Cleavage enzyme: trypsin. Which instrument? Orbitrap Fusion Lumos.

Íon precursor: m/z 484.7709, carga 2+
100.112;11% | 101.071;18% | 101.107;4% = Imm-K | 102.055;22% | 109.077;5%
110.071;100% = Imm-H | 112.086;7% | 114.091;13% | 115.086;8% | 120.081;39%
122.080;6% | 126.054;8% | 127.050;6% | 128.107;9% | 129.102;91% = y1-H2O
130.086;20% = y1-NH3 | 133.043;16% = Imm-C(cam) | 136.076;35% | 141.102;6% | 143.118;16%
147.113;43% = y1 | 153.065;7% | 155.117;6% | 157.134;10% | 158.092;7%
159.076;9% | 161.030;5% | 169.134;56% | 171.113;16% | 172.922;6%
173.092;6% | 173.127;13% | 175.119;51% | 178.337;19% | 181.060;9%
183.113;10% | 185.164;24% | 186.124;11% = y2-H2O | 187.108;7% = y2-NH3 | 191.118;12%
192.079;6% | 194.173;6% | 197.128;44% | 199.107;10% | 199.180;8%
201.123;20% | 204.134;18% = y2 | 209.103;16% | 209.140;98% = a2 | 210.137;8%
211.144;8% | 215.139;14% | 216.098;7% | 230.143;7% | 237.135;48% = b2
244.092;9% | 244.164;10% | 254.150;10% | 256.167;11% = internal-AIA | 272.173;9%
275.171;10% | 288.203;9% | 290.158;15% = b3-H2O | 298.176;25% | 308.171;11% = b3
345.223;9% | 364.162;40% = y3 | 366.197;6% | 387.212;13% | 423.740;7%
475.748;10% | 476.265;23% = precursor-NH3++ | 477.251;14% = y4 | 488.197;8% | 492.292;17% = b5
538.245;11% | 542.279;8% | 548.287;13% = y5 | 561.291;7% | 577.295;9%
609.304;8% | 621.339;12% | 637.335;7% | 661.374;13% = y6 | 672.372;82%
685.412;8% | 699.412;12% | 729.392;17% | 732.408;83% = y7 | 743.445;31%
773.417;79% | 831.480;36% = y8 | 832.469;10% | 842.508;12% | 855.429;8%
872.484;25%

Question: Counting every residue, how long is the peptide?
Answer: Length: 9 residues.

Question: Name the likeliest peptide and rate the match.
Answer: HVAIALC[Carbamidomethyl]GK [99%]

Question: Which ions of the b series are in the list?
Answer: b2, b3 and b5.

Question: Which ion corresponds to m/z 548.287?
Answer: The ion y5 gives the peak at m/z 548.287; it corresponds to the last 5 residues (ALCGK), charge 1+.

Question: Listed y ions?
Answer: y1, y2, y3, y4, y5, y6, y7 and y8.